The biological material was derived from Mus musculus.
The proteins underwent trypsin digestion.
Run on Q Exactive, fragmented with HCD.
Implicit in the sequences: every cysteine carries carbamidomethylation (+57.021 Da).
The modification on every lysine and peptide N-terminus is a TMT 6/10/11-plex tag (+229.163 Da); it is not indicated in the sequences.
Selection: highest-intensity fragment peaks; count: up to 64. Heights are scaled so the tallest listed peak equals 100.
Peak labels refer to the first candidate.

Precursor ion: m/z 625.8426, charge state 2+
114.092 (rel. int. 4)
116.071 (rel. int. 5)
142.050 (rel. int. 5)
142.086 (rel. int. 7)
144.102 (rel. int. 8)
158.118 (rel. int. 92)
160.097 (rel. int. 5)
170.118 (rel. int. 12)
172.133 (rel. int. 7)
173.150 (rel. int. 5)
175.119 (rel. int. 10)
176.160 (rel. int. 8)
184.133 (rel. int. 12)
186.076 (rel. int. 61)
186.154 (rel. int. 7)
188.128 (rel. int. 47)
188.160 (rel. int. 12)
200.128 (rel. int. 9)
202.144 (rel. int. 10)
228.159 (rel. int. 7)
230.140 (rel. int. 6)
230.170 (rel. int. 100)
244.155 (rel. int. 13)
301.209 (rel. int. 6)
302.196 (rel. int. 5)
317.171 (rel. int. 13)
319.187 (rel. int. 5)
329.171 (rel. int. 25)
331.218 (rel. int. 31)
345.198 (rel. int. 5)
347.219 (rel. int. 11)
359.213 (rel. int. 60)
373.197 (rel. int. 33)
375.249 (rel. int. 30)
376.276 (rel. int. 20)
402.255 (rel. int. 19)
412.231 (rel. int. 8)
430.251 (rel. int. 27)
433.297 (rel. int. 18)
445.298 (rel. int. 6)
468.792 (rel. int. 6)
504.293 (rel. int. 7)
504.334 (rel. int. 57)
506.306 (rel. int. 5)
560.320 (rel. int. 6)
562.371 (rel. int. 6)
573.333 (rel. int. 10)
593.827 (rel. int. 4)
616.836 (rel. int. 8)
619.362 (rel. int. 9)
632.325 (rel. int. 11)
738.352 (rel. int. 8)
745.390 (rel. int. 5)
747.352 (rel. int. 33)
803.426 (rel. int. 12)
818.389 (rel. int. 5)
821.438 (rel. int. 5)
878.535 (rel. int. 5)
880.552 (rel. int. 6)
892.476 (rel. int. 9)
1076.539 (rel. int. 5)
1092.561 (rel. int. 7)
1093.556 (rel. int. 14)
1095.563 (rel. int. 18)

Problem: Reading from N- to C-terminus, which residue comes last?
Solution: Lysine, symbol K.

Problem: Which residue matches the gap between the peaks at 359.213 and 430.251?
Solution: The step is 71.038; alanine (A) has residue mass 71.037 and matches it.

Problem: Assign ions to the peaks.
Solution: y1 = 376.28 | y2 = 433.30 | y3 = 504.33 | y4 = 619.36 | y5 = 821.44 | y6 = 892.48 | b1 = 359.21 | b2 = 430.25 | b3 = 632.33 | b4 = 747.35 | b5 = 818.39 | y5-H2O = 803.43 | a1 = 331.22 | a2 = 402.26 | precursor-H2O 2+ = 616.84 | whole tag = 230.17

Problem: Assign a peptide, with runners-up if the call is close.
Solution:
* EAW[Oxidation]DAGK: very likely

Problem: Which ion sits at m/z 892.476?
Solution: That peak, m/z 892.476, is y6: the last 6 residues (AWDAGK), charge 1+.

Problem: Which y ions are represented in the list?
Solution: y1, y2, y3, y4, y5 and y6.

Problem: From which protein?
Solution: Acetyl-CoA acetyltransferase, mitochondrial (Acat1, Q8QZT1), residues 221 to 227.

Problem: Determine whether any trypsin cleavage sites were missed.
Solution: It has none.